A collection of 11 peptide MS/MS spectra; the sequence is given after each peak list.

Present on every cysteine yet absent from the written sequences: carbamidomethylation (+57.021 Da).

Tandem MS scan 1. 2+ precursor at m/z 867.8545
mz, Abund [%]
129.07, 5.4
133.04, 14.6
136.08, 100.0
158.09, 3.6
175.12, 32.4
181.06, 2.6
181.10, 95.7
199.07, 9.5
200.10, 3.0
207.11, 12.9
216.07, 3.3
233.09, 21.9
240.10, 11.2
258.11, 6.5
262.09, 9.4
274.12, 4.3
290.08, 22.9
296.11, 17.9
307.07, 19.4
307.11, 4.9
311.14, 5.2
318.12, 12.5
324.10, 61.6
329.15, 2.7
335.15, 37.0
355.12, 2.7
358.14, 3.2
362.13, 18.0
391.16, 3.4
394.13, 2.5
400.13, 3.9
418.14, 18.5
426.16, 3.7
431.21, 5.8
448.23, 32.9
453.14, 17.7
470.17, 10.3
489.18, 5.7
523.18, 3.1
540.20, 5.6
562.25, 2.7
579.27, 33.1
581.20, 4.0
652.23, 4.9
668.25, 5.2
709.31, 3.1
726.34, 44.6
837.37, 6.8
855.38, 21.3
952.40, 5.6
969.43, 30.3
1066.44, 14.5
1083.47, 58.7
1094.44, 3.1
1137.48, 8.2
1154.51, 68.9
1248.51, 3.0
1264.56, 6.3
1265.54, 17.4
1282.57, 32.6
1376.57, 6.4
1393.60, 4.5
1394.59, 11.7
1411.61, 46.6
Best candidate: YCEQANNEFMLCR - very strong
Elemental formula: C71H107N21O24S3
Theoretical neutral mass: 1733.6960 Da
Error: -0.9 ppm
Intensity explained: 78%
Protein's organism: Spodoptera frugiperda
Observed mass: 1733.694 Da
Order not shown by the fragments: Y1-C2
Peak assignments: imm Y (136.08), y9 (1154.51), b2 (324.10), y8 (1083.47), y11 (1411.61), y5 (726.34), y2 (335.15), y4 (579.27), y3 (448.23), y10 (1282.57), y1 (175.12), y7 (969.43), CE internal (290.08), y6 (855.38), CEQ internal (418.14), a2 (296.11), b3 (453.14), y10-NH3 (1265.54), imm C(cam) (133.04), y8-NH3 (1066.44), y2-NH3 (318.12), y11-NH3 (1394.59), EQ-H2O internal (240.10), CE-CO internal (262.09), y9-NH3 (1137.48), y6-H2O (837.37), EQ internal (258.11), y10-H2O (1264.56), y3-NH3 (431.21), CEQA internal (489.18), y7-NH3 (952.40), EQA-H2O internal (311.14), b5 (652.23), y11-H2O (1393.60), LC internal (274.12), b4 (581.20), CEQ-H2O internal (400.13), y1-NH3 (158.09), NEF internal (391.16), NNE internal (358.14), y5-NH3 (709.31), QA internal (200.10), EQA internal (329.15), y4-NH3 (562.25)

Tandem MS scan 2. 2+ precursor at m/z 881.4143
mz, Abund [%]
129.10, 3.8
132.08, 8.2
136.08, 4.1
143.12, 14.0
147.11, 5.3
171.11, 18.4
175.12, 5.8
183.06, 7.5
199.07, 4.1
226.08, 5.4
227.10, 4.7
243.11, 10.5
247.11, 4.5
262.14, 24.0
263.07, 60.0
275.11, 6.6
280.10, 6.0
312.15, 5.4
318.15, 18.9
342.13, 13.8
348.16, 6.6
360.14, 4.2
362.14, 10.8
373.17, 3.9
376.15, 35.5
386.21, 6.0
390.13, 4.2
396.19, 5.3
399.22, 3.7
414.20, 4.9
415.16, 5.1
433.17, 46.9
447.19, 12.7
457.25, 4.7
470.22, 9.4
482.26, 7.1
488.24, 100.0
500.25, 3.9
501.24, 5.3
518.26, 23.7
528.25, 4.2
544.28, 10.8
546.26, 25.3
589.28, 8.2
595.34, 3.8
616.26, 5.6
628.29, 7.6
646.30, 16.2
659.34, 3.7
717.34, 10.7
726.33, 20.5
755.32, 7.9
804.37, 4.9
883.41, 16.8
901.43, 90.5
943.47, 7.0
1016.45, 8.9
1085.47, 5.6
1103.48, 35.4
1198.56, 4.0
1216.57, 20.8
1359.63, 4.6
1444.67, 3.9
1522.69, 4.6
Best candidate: AVM[+15.9949]DLISDPSAGTPEDK - very strong
Elemental formula: C73H120N18O30S
Theoretical neutral mass: 1760.8138 Da
Error: +0.1 ppm
Intensity explained: 79%
Observed mass: 1760.814 Da
Order not shown by the fragments: A1-V2, P14-E15
Peak assignments: y4 (488.24), y9 (901.43), M[+15.9949]D internal (263.07), b4 (433.17), M[+15.9949]DL internal (376.15), y11 (1103.48), b5 (546.26), y2 (262.14), a5 (518.26), y12 (1216.57), b3 (318.15), b2 (171.11), y9-H2O (883.41), y6 (646.30), a2 (143.12), PED internal (342.13), VM[+15.9949]D internal (362.14), y7 (717.34), y4-H2O (470.22), y10 (1016.45), y5 (589.28), y6-H2O (628.29), b5-CH4SO (482.26), y11-H2O (1085.47), y1 (147.11), b4-H2O (415.16), y8 (804.37), PSAGT internal (414.20), PE internal (227.10), VM[+15.9949] internal (247.11), b5-H2O (528.25), y12-H2O (1198.56), y3-H2O (373.17), y14 (1444.67), b6-CH4SO (595.34), y1-H2O (129.10), b6 (659.34)

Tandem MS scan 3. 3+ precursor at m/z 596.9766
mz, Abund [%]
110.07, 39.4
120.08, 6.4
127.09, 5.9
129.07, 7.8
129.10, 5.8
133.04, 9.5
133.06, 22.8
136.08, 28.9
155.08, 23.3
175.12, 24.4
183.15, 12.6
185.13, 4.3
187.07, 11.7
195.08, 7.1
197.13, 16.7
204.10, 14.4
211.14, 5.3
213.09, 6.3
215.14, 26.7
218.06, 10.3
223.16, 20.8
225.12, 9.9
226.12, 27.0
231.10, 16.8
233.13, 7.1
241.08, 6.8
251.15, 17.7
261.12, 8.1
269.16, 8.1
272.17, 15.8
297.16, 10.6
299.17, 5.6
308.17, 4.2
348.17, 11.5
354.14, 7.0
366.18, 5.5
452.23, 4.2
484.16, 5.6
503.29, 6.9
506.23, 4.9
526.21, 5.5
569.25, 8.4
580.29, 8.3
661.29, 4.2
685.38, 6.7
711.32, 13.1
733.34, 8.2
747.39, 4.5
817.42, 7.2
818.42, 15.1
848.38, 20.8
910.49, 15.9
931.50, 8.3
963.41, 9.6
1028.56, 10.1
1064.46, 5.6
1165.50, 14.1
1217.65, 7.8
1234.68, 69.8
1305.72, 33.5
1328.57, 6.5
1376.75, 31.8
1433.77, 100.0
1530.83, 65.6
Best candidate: EEPGAAPARPGAPGWVAR - strong
Elemental formula: C79H121N25O23
Theoretical neutral mass: 1787.9067 Da
Error: +0.7 ppm
Intensity explained: 43%
Protein's organism: Spodoptera frugiperda
Observed mass: 1787.908 Da
Order not shown by the fragments: P7-R9, P10-A12, P13-A17
Peak assignments: y15 (1433.77), y12 (1234.68), y16 (1530.83), y13 (1305.72), y14 (1376.75), PGA internal (226.12), y1 (175.12), a2 (231.10), y9 (910.49), PGAA internal (297.16), y12-NH3 (1217.65), b2-H2O (241.08), y6 (685.38)

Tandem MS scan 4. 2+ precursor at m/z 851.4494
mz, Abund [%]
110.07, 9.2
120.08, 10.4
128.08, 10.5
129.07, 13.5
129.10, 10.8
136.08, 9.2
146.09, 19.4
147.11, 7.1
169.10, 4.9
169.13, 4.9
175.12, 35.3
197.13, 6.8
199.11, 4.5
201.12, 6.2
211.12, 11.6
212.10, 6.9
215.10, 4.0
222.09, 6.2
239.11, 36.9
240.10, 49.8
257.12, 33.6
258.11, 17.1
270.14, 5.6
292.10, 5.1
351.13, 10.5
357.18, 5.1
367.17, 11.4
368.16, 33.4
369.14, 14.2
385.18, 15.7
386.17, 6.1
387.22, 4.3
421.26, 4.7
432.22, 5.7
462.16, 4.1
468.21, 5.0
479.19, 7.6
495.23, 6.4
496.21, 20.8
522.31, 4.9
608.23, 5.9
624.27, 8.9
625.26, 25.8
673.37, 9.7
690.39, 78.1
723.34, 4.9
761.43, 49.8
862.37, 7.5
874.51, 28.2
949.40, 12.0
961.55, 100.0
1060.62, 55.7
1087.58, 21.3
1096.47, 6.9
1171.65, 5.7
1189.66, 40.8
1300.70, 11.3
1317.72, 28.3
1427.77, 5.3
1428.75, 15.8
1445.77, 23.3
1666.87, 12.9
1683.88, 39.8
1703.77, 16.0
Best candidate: QQQQEVSLAPATFVR - very strong
Elemental formula: C74H120N22O24
Theoretical neutral mass: 1700.8846 Da
Error: -0.2 ppm
Intensity explained: 72%
Protein's organism: Spodoptera frugiperda
Observed mass: 1700.884 Da
Order not shown by the fragments: P10-A11, F13-V14
Peak assignments: y9 (961.55), y6 (690.39), y10 (1060.62), y7 (761.43), b2-NH3 (240.10), y11 (1189.66), b2-H2O (239.11), y1 (175.12), b2 (257.12), b3-NH3 (368.16), y12 (1317.72), y8 (874.51), b5-NH3 (625.26), y13 (1445.77), b4-NH3 (496.21), QE internal (258.11), y13-NH3 (1428.75), b3 (385.18), b3-H2O (367.17), y12-NH3 (1300.70), imm F (120.08), y6-NH3 (673.37), b5-H2O (624.27), b4-H2O (495.23), SL internal (201.12), QQE internal (386.17), y11-H2O (1171.65), PAT internal (270.14), y13-H2O (1427.77), QEV internal (357.18), y4 (522.31), b6-H2O (723.34), AP internal (169.10), y3 (421.26)

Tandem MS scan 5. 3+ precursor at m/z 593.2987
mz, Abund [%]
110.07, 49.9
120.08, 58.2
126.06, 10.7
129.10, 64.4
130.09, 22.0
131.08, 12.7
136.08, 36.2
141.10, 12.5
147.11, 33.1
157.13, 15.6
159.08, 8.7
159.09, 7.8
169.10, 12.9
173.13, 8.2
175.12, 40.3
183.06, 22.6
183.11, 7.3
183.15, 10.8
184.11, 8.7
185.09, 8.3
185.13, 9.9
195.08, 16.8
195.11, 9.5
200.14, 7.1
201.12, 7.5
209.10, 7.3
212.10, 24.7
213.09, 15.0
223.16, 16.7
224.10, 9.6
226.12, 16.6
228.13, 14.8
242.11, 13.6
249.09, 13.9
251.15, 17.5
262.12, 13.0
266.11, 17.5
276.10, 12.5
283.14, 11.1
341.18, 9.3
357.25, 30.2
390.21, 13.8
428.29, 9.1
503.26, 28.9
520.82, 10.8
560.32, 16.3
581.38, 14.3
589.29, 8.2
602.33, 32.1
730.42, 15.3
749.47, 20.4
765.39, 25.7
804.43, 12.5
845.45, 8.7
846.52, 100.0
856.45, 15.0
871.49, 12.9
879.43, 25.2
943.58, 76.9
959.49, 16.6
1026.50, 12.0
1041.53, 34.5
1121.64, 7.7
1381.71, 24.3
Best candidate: NPANPDKPQDSWAPLK - strong
Elemental formula: C79H120N22O25
Theoretical neutral mass: 1776.8795 Da
Error: -2.9 ppm
Intensity explained: 24%
Observed mass: 1776.874 Da
Order not shown by the fragments: N1-P2, P5-K7, P8-W12, P14-L15
Peak assignments: y1-H2O (129.10), y9 (1041.53), y1 (147.11), y3 (357.25), b2 (212.10), y12 (1381.71), y1-NH3 (130.09), b3-NH3 (266.11), b2-NH3 (195.08), b3 (283.14), y4 (428.29), a2 (184.11), imm W (159.09)

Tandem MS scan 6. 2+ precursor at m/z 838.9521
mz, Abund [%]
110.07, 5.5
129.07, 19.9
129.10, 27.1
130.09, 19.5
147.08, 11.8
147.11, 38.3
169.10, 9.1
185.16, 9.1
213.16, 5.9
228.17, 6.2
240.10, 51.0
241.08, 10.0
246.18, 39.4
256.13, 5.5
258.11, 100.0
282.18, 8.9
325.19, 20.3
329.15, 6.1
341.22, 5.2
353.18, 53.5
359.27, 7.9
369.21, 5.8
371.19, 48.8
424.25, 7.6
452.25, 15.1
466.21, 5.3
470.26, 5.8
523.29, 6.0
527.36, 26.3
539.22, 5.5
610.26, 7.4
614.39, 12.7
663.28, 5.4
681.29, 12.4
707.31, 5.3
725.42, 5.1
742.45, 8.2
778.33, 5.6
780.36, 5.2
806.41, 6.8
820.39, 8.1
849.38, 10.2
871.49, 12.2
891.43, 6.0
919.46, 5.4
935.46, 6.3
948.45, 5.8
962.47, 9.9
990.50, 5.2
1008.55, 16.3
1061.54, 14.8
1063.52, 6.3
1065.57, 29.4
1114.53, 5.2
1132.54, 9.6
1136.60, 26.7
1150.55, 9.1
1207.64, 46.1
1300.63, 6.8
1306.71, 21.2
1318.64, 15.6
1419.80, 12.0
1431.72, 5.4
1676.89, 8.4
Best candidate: EQLVAAGHEQSPAIVK - very strong
Elemental formula: C73H121N21O24
Theoretical neutral mass: 1675.8893 Da
Error: +0.2 ppm
Intensity explained: 82%
Protein's organism: Spodoptera frugiperda
Observed mass: 1675.890 Da
Order not shown by the fragments: E1-Q2, P12-A13
Peak assignments: b2 (258.11), b3-H2O (353.18), b2-H2O (240.10), b3 (371.19), y12 (1207.64), y2 (246.18), y1 (147.11), y10 (1065.57), y1-H2O (129.10), y11 (1136.60), y5 (527.36), y13 (1306.71), AG internal (129.07), y1-NH3 (130.09), y9 (1008.55), b13 (1318.64), b4-H2O (452.25), y6 (614.39), y8 (871.49), y14 (1419.80), b2-NH3 (241.08), b11-H2O (1132.54), b11 (1150.55), LV-CO internal (185.16), PA internal (169.10), PAI internal (282.18), p (1676.89), y7 (742.45), y3 (359.27), b13-H2O (1300.63), b8 (806.41), b9 (935.46), b10 (1063.52), y2-H2O (228.17), b5-H2O (523.29), LV internal (213.16), SPAI internal (369.21), b4 (470.26), SPA internal (256.13), imm H (110.07), b14 (1431.72), QLV internal (341.22), y7-NH3 (725.42)

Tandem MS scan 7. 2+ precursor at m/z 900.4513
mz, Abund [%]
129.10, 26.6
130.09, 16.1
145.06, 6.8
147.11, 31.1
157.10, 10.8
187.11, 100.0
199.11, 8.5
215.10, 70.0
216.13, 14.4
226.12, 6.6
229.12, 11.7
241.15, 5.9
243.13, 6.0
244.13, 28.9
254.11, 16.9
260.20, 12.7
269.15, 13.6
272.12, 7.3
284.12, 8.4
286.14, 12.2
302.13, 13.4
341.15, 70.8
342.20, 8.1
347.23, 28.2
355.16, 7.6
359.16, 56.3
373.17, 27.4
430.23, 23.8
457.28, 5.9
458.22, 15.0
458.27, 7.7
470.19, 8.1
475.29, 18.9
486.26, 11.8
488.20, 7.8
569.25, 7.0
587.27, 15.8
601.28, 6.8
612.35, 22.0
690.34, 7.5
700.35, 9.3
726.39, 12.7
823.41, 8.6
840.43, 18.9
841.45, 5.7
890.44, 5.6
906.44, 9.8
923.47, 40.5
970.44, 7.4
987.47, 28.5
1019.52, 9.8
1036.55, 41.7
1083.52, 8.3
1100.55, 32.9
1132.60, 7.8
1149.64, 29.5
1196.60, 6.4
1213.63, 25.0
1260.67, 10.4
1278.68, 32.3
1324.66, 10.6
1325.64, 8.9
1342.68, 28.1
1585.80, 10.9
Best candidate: DVSGVELLM[+15.9949]NNHQSLK - very strong
Elemental formula: C75H126N22O27S
Theoretical neutral mass: 1798.8883 Da
Error: -0.2 ppm
Intensity explained: 85%
Observed mass: 1798.888 Da
Order not shown by the fragments: D1-V2
Peak assignments: a2 (187.11), b4-H2O (341.15), b2 (215.10), b4 (359.16), y9-CH4SO (1036.55), y8-CH4SO (923.47), y9 (1100.55), y11-CH4SO (1278.68), y1 (147.11), y10-CH4SO (1149.64), VSG internal (244.13), y8 (987.47), y3 (347.23), y11 (1342.68), SGVE internal (373.17), y1-H2O (129.10), y10 (1213.63), a5 (430.23), y5 (612.35), y7 (840.43), y4 (475.29), y1-NH3 (130.09), b6 (587.27), b5 (458.22), b3 (302.13), y2 (260.20), y6 (726.39), GVE internal (286.14), VE internal (229.12), y14 (1585.80), GV internal (157.10), y11-H2O (1324.66), b7 (700.35), y11-NH3 (1325.64), y7-NH3 (823.41), b3-H2O (284.12), y9-NH3 (1083.52), y8-NH3 (970.44), b6-H2O (569.25), SG internal (145.06), VSG-H2O internal (226.12), y10-NH3 (1196.60), EL internal (243.13), y4-H2O (457.28)

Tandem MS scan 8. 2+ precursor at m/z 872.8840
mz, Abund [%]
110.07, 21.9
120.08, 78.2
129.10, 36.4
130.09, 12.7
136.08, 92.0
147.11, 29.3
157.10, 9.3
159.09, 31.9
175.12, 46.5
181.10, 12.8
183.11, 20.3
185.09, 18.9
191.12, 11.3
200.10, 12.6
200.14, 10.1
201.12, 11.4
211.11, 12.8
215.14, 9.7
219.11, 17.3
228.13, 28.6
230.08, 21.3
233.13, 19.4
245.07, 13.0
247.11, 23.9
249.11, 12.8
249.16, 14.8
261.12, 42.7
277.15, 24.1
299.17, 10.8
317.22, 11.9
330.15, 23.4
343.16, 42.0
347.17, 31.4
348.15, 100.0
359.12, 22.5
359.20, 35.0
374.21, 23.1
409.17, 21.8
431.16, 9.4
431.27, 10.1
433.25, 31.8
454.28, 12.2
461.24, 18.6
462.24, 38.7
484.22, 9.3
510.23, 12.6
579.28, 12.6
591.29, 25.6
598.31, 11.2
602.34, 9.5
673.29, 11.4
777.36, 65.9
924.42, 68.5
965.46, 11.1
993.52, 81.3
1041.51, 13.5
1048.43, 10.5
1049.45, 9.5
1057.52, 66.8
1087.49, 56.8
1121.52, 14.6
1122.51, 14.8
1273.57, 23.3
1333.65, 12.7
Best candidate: LNDEWYFGECNGLK - very strong
Elemental formula: C78H109N19O25S
Theoretical neutral mass: 1743.7563 Da
Error: -1.6 ppm
Intensity explained: 40%
Observed mass: 1743.753 Da
Order not shown by the fragments: L1-N2, G8-E9, G12-L13
Peak assignments: imm Y (136.08), imm F (120.08), y8 (924.42), y7 (777.36), y9 (1087.49), b3 (343.16), y1-H2O (129.10), imm W (159.09), y1 (147.11), b2 (228.13), y5 (591.29), y10 (1273.57), NDE internal (359.12), b2-NH3 (211.11), y1-NH3 (130.09), y3 (317.22), y4 (431.27), a2 (200.14), DEW internal (431.16)

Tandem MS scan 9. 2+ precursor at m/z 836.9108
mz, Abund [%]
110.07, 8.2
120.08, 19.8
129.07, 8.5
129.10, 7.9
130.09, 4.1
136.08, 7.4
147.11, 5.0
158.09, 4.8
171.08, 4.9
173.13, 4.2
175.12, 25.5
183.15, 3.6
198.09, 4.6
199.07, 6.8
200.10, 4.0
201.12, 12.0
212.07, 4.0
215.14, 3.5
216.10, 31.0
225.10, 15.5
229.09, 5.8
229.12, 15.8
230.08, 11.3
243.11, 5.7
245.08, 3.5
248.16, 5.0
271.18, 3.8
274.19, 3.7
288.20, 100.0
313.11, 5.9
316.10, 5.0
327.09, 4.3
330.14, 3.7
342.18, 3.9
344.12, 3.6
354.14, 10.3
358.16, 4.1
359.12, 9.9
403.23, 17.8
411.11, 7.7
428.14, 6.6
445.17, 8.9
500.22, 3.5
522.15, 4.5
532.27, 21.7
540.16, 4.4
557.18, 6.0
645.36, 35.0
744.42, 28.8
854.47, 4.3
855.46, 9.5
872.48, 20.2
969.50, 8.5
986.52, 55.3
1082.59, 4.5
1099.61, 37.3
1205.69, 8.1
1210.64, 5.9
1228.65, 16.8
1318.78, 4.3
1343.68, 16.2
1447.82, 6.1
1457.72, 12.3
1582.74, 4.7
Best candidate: TNNDELNQVIEDLR - very strong
Elemental formula: C68H113N21O28
Theoretical neutral mass: 1671.8064 Da
Error: +0.4 ppm
Intensity explained: 77%
Protein's organism: Spodoptera frugiperda
Observed mass: 1671.807 Da
Order not shown by the fragments: T1-N2
Peak assignments: y2 (288.20), y8 (986.52), y9 (1099.61), y5 (645.36), b2 (216.10), y6 (744.42), y1 (175.12), y4 (532.27), y7 (872.48), y3 (403.23), y10 (1228.65), y11 (1343.68), DL internal (229.12), y12 (1457.72), DL-CO internal (201.12), ND internal (230.08), NDE internal (359.12), y7-NH3 (855.46), b4 (445.17), y8-NH3 (969.50), b2-NH3 (199.07), b4-NH3 (428.14), b5-NH3 (557.18), b3-NH3 (313.11), y10-H2O (1210.64), NN internal (229.09), NQ internal (243.11), y1-NH3 (158.09), b2-H2O (198.09), y9-NH3 (1082.59), y7-H2O (854.47), DEL internal (358.16), NQV internal (342.18), y2-NH3 (271.18), b3 (330.14), NND internal (344.12), DE internal (245.08)

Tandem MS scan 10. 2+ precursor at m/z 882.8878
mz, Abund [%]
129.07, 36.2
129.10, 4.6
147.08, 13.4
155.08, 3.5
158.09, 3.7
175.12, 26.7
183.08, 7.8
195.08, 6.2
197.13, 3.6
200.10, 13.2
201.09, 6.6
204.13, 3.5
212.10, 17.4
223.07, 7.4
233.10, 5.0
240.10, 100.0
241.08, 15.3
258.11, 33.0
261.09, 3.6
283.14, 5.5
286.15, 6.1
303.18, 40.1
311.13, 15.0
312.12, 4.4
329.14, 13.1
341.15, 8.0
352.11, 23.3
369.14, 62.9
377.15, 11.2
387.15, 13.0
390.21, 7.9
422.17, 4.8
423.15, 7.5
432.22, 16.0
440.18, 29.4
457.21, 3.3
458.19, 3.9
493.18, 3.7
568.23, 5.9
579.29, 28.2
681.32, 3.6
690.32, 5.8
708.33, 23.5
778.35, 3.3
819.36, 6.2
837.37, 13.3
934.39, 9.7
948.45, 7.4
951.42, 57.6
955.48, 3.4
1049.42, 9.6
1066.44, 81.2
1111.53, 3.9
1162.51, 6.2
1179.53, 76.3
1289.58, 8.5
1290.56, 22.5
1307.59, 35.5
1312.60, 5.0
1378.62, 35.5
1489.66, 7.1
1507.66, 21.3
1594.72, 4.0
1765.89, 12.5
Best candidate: EQEAQLDNEEFEQR - very strong
Elemental formula: C72H109N21O31
Theoretical neutral mass: 1763.7598 Da
Error: +0.7 ppm
Intensity explained: 80%
Observed mass: 1763.761 Da
Order not shown by the fragments: E1-Q2
Peak assignments: b2-H2O (240.10), y8 (1066.44), y9 (1179.53), b3-H2O (369.14), y7 (951.42), y2 (303.18), y11 (1378.62), y10 (1307.59), b2 (258.11), b4-H2O (440.18), y4 (579.29), y1 (175.12), y5 (708.33), y10-NH3 (1290.56), y12 (1507.66), y3 (432.22), b2-NH3 (241.08), QEA-H2O internal (311.13), y6 (837.37), AQ internal (200.10), QEA internal (329.14), b3 (387.15), y7-NH3 (934.39), y8-NH3 (1049.42), y10-H2O (1289.58), EA-H2O internal (183.08), y12-H2O (1489.66), EA internal (201.09), y6-H2O (819.36), y9-NH3 (1162.51), y2-NH3 (286.15), b5-H2O (568.23), y5-H2O (690.32), b4 (458.19), y1-NH3 (158.09), b6-H2O (681.32), QEAQ internal (457.21)

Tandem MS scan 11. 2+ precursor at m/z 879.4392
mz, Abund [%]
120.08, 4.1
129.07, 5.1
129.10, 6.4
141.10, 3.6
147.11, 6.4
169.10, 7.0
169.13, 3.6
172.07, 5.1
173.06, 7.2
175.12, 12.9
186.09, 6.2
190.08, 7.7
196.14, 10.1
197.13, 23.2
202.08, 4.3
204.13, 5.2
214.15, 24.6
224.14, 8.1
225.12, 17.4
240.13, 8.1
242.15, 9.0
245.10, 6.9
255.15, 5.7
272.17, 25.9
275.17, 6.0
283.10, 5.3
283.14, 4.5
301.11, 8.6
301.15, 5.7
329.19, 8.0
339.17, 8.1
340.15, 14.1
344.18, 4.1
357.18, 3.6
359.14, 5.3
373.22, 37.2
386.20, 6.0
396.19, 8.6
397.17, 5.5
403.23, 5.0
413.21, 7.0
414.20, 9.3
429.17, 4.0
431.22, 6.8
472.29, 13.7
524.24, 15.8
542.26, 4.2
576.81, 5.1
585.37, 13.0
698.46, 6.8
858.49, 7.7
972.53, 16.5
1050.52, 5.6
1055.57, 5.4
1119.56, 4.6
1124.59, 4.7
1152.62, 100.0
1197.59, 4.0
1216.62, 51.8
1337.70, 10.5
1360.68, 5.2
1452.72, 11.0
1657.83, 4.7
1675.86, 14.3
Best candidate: QLDGQPM[+15.9949]NCLLVTPR - very strong
Elemental formula: C73H124N22O24S2
Theoretical neutral mass: 1756.8600 Da
Error: +2.2 ppm
Intensity explained: 72%
Protein's organism: Spodoptera frugiperda
Observed mass: 1756.864 Da
Order not shown by the fragments: Q1-L2
Peak assignments: y10-CH4SO (1152.62), y10 (1216.62), y3 (373.22), y2 (272.17), a2 (214.15), b2-NH3 (225.12), y8 (972.53), b5-H2O (524.24), b3-NH3 (340.15), y4 (472.29), y5 (585.37), y1 (175.12), y13-CH4SO (1452.72), y12-CH4SO (1337.70), b4 (414.20), b2 (242.15), b4-H2O (396.19), DGQ internal (301.11), b2-H2O (224.14), b3-H2O (339.17), y7 (858.49), DG internal (173.06), PM[+15.9949] internal (245.10), y6 (698.46), GQ internal (186.09), a4 (386.20), y2-NH3 (255.15), b4-NH3 (397.17), y9-CH4SO (1055.57), PM[+15.9949]N internal (359.14), y9 (1119.56), GQP internal (283.14), b5 (542.26), b3 (357.18)

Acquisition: Species in the dataset: Spodoptera frugiperda and Trichoplusia ni. Cleaved with trypsin. These are deconvoluted peaks, so an ion of higher charge, the precursor included, can appear at its 1+ m/z.